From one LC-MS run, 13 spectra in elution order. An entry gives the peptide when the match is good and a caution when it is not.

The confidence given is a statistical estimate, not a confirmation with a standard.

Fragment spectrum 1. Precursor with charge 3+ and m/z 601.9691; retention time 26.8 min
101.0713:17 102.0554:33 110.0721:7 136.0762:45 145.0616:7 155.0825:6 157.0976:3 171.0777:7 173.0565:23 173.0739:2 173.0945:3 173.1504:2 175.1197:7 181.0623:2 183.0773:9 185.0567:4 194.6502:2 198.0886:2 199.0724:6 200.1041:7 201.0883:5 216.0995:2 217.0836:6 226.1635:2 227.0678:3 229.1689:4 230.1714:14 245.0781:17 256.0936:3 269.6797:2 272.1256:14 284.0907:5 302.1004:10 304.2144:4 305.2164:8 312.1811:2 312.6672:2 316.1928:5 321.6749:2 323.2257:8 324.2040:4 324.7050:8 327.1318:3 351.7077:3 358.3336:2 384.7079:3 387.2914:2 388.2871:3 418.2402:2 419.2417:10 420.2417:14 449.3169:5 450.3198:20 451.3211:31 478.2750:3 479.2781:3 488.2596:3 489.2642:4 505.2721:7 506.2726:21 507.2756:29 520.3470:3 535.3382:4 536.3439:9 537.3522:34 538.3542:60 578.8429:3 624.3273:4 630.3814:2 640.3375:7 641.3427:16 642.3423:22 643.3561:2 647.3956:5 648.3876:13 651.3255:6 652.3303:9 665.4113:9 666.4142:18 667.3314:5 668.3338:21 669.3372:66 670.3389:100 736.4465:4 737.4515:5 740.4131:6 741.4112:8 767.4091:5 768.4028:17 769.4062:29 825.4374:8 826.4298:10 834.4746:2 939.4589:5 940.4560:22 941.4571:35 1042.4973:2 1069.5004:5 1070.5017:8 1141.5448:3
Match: [+304.2071]-DSSM[+15.9949]AGYM[+15.9949]SSK[+304.2071] [likely]
Fragment annotation: imm. Y (136.0762), y1++ (226.1635), y2++ (269.6797), whole tag (305.2164), b1 (420.2417), y1 (451.3211), a2 (479.2781), b2-H2O (489.2642), b2 (507.2756), y2-H2O (520.3470), y2 (538.3542)

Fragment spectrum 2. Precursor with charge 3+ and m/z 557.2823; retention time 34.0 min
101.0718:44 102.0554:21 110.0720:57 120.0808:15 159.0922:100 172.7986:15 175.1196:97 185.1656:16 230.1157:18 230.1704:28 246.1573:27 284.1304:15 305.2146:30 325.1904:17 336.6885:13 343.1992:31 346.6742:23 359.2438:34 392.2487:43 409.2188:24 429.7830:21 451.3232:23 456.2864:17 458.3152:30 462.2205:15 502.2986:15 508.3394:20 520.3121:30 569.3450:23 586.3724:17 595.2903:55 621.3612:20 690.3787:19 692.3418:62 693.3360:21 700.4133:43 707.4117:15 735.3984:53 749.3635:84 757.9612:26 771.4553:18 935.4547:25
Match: [+304.2071]-SQTNWGPGESFR [near certain]
Fragment annotation: imm. Q (101.0718), imm. E (102.0554), imm. F (120.0808), imm. W (159.0922), y1 (175.1196), int QT (230.1157), whole tag (305.2146), y6++ (346.6742), b1 (392.2487), y3 (409.2188), b2-H2O (502.2986), b2 (520.3121), y5 (595.2903), b3 (621.3612), y6 (692.3418), b4 (735.3984), y7 (749.3635), y8 (935.4547)

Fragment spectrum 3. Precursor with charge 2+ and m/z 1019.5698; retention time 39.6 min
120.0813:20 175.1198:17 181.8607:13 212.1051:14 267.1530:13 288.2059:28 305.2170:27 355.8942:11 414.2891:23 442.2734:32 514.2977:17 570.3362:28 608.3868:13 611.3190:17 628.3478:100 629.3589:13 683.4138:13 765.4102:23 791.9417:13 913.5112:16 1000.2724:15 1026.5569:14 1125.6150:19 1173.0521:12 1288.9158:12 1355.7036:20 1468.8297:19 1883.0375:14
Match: [+304.2071]-HQLTEVGLLDNPELR [near certain]
Fragment annotation: y1 (175.1198), int NP (212.1051), y2 (288.2059), whole tag (305.2170), b1 (442.2734), y4 (514.2977), b2 (570.3362), y5-NH3 (611.3190), y5 (628.3478), b3 (683.4138), b5 (913.5112), y9 (1026.5569), y10 (1125.6150), y12 (1355.7036), y13 (1468.8297)

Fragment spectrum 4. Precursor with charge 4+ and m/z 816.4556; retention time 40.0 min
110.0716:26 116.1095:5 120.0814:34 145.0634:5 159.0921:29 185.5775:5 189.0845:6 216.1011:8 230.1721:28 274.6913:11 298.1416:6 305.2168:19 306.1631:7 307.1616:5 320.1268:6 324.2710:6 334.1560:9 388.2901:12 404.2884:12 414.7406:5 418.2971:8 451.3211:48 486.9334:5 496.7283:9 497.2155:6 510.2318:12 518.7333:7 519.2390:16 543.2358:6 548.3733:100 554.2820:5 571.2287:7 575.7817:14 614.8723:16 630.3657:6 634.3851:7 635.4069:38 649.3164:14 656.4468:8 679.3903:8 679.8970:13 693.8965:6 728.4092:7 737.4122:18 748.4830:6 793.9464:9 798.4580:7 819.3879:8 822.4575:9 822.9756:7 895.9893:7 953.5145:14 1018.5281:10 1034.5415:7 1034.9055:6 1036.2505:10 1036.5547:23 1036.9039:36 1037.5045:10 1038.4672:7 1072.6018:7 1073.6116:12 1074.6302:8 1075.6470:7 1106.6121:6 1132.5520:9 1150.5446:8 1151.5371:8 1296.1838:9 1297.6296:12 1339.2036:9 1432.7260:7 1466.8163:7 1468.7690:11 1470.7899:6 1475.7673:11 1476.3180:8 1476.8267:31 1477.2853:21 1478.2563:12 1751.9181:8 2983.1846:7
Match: [+304.2071]-VLRPPGGGSNFSLGFDEPAEQPVRK[+304.2071] [very likely]
Fragment annotation: imm. F (120.0814), whole tag (305.2168), b1 (404.2884), y1 (451.3211), y8++ (614.8723), b3-NH3 (656.4468), y9++ (679.3903), y9++ iso1 (679.8970), b11++ (693.8965), b12-H2O++ (728.4092), b12++ (737.4122), b13++ (793.9464), b14++ (822.4575), b15++ (895.9893), b16++ (953.5145)

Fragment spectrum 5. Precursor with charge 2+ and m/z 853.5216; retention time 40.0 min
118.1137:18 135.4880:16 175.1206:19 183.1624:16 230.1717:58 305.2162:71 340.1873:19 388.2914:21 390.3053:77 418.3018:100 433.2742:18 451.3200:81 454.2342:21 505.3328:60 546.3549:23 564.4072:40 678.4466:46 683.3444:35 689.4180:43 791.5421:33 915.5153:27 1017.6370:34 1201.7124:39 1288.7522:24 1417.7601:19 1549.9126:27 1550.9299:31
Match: [+304.2071]-ISPSPELNLK[+304.2071] [near certain]
Fragment annotation: whole tag (305.2162), int PEL (340.1873), a1 (390.3053), b1 (418.3018), y1 (451.3200), int PELN (454.2342), b2 (505.3328), y2 (564.4072), y3 (678.4466), b4 (689.4180), y4 (791.5421), b6 (915.5153), y6 (1017.6370), y8 (1201.7124), y9 (1288.7522)

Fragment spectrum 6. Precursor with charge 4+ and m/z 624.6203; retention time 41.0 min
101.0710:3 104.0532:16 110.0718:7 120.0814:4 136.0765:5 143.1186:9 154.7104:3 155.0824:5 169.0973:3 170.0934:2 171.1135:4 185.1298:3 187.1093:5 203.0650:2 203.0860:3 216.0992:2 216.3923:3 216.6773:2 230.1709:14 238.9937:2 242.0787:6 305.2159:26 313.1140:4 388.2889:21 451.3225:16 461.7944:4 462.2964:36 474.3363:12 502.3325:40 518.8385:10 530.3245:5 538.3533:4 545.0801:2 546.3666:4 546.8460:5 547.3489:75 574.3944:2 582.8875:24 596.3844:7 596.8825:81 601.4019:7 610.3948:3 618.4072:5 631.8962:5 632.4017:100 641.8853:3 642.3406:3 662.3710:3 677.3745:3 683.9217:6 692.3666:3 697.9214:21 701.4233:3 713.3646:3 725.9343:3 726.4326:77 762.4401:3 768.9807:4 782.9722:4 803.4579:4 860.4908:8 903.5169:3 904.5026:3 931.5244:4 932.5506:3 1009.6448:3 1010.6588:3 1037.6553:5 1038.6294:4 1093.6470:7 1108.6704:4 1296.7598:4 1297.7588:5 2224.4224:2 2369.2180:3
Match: [+304.2071]-QPNRMTLSAVSELILSK[+304.2071] [very likely]
Fragment annotation: imm. Q (101.0710), imm. M (104.0532), int AV-CO (143.1186), int VS-H2O (169.0973), int AV (171.1135), int VS (187.1093), whole tag (305.2159), y1 (451.3225), a2 (502.3325), b2 (530.3245), y2 (538.3533), y7++ (547.3489), y8++ (596.8825), y9++ (632.4017), y12++ (782.9722), a5 (903.5169), b5 (931.5244)

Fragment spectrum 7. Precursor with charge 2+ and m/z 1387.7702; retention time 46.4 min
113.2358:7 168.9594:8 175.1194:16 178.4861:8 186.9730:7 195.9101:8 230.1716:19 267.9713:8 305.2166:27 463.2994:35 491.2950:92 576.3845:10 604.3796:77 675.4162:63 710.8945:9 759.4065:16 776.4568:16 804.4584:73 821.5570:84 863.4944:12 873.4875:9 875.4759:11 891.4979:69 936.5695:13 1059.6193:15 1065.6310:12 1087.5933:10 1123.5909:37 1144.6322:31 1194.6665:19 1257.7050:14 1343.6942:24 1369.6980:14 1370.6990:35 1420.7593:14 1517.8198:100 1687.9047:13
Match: [+304.2071]-WLAESPVGLPPEEEDK[+304.2071]LTR [near certain]
Fragment annotation: y1 (175.1194), whole tag (305.2166), a1 (463.2994), b1 (491.2950), a2 (576.3845), b2 (604.3796), b3 (675.4162), y9++ (710.8945), y10++ (759.4065), b4 (804.4584), y4 (821.5570), a5 (863.4944), b5-H2O (873.4875), b5 (891.4979), y5 (936.5695), a7 (1059.6193), y6 (1065.6310), b7 (1087.5933), b8 (1144.6322), y7 (1194.6665), b9 (1257.7050), y9 (1420.7593), y10 (1517.8198), y12 (1687.9047)

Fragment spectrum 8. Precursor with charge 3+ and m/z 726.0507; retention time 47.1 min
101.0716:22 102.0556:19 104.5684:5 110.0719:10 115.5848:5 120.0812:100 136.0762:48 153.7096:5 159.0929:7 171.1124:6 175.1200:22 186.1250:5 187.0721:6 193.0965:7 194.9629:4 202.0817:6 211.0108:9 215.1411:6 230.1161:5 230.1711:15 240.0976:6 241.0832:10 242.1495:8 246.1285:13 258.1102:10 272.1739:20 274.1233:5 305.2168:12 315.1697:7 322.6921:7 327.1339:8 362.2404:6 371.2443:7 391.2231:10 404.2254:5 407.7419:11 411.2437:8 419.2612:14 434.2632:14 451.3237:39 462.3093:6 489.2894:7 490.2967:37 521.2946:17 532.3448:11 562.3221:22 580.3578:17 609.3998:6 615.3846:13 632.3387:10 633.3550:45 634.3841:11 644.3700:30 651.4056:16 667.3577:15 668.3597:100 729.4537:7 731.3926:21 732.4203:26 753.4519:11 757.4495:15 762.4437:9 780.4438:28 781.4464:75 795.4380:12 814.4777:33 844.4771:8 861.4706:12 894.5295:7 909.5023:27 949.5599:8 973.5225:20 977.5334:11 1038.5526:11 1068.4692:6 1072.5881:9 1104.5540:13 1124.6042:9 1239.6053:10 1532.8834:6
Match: [+304.2071]-EQAVEGGEVELSC[+57.0215]LVPR [near certain]
Fragment annotation: imm. Q (101.0716), imm. E (102.0556), y1 (175.1200), y3++ (186.1250), y2 (272.1739), whole tag (305.2168), y3 (371.2443), b1 (434.2632), b2 (562.3221), b3 (633.3550), y6 (731.3926), b4 (732.4203), y7 (844.4771), b5 (861.4706), y8 (973.5225), y9 (1072.5881), b8 (1104.5540)
Probably co-isolated: [+304.2071]-GQPGLGYFC[+57.0215]LEAEK[+304.2071] [z=3] - y1 (451.3237), b2 (490.2967), b4 (644.3700), y3 (651.4056), y4 (780.4438), b6 (814.4777)

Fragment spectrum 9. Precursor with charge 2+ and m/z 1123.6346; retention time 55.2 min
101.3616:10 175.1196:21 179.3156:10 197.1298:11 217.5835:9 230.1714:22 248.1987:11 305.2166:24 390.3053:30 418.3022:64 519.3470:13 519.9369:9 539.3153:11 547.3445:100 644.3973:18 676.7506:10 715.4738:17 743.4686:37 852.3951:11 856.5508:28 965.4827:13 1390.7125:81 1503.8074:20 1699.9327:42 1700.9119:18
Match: [+304.2071]-LEPVLPSVAALSSAATMER [very likely]
Fragment annotation: y1 (175.1196), int PV (197.1298), whole tag (305.2166), a1 (390.3053), b1 (418.3022), a2 (519.3470), b2 (547.3445), b3 (644.3973), a4 (715.4738), b4 (743.4686), y8 (852.3951), b5 (856.5508), y9 (965.4827), y14 (1390.7125), y15 (1503.8074), y17 (1699.9327)

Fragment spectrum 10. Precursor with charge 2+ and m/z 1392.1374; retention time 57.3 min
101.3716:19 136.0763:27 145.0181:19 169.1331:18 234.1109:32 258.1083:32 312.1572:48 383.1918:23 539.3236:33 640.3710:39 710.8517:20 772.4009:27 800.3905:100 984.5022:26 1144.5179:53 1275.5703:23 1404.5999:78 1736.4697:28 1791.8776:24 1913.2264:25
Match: [+304.2071]-SFTC[+57.0215]PSC[+57.0215]MEPVDAALLSSYETN [very likely]
Fragment annotation: imm. Y (136.0763), y2 (234.1109), int PVD (312.1572), b2 (539.3236), b3 (640.3710), a4 (772.4009), b4 (800.3905), b6 (984.5022), b7 (1144.5179), b8 (1275.5703), b9 (1404.5999)

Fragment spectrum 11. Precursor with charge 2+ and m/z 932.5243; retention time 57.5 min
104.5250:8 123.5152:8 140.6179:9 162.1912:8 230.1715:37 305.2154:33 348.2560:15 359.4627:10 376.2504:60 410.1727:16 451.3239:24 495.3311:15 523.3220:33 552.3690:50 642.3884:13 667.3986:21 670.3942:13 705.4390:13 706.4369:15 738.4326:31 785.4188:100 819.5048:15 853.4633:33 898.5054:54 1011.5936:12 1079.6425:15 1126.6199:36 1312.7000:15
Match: [+304.2071]-AFFDLIDADTK[+304.2071] [near certain]
Fragment annotation: whole tag (305.2154), a1 (348.2560), b1 (376.2504), int FFD (410.1727), y1 (451.3239), a2 (495.3311), b2 (523.3220), y2 (552.3690), a3 (642.3884), y3 (667.3986), b3 (670.3942), y4 (738.4326), b4 (785.4188), y5 (853.4633), b5 (898.5054), b6 (1011.5936), y7 (1079.6425), b7 (1126.6199), b9 (1312.7000)

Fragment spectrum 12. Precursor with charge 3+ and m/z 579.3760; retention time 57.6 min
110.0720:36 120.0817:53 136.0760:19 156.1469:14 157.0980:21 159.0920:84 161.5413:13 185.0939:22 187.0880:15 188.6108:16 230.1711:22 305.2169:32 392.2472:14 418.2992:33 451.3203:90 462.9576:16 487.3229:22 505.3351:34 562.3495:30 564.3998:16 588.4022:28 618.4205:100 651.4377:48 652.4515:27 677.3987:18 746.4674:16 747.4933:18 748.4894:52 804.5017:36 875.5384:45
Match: [+304.2071]-LSIWAIPSLK[+304.2071] [very likely]
Fragment annotation: int PS-CO (157.0980), imm. W (159.0920), int PS (185.0939), whole tag (305.2169), b1 (418.2992), y1 (451.3203), b2-H2O (487.3229), b2 (505.3351), y2 (564.3998), b3 (618.4205), y3 (651.4377), y4 (748.4894), b4 (804.5017), b5 (875.5384)

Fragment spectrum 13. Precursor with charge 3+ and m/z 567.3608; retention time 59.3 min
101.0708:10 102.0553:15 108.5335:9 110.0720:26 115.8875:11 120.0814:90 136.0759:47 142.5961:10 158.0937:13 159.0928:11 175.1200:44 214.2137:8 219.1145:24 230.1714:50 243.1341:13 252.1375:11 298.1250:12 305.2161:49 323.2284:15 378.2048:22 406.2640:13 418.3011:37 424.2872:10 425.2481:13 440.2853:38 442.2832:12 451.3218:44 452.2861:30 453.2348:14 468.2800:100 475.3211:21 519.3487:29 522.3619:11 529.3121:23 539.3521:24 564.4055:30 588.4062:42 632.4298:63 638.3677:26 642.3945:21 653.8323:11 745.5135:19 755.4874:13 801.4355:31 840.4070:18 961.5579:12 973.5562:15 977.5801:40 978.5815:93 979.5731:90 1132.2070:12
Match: [+304.2071]-TLLLEALISPGLR [near certain]
Fragment annotation: imm. E (102.0553), y1-NH3 (158.0937), y1 (175.1200), whole tag (305.2161), b1 (406.2640), y4-NH3 (425.2481), y4 (442.2832), b2 (519.3487), y5 (529.3121), b3 (632.4298), y6 (642.3945), b4 (745.5135), y7 (755.4874)

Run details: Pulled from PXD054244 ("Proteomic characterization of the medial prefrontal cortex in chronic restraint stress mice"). The origin of the sample is Mus musculus. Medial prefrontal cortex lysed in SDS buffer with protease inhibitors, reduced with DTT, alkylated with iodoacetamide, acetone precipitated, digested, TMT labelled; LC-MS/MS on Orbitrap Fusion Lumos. Sample details: material: medial prefrontal cortex. The sample was digested using trypsin. Measured on Orbitrap Fusion Lumos.